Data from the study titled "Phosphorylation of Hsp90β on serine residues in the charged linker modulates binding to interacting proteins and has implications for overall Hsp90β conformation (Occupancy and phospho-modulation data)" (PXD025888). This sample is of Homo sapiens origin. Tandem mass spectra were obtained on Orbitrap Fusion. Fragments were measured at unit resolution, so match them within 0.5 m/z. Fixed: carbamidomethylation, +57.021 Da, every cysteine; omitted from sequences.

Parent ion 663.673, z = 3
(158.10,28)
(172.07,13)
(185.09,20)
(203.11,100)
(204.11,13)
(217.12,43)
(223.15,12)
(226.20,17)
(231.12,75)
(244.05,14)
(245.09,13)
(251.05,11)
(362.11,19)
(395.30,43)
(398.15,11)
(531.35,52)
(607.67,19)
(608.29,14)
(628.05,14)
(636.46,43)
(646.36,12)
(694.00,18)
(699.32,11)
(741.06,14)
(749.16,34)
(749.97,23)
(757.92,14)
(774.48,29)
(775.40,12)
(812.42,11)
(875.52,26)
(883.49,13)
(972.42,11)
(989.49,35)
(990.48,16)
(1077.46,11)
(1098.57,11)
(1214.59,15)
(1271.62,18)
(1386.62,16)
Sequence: MVMIQDGPQNTGADK[Label:13C(6)15N(2)]PLR[Label:13C(6)15N(4)] [99%]
Theoretical neutral mass: 1987.9938 Da | Intensity explained: 64% | Cleavages seen: 13 of 17 | From protein: Far upstream element-binding protein 1 (FUBP1, Q96AE4) | Position in protein: 219-236 | Species: Homo sapiens | Precursor neutral mass: 1987.997 Da
Peak labels: 185.09 = y1; 395.30 = y3; 531.35 = y4; 646.36 = y5; 774.48 = y7; 875.52 = y8; 989.49 = y9; 1214.59 = y11; 607.67 = y11(2+); 1271.62 = y12; 636.46 = y12(2+); 1386.62 = y13; 694.00 = y13(2+); 757.92 = y14(2+); 231.12 = b2; 362.11 = b3; 699.32 = y6-H2O; 203.11 = a2; 972.42 = a9 or y9-NH3; 990.48 = y9+i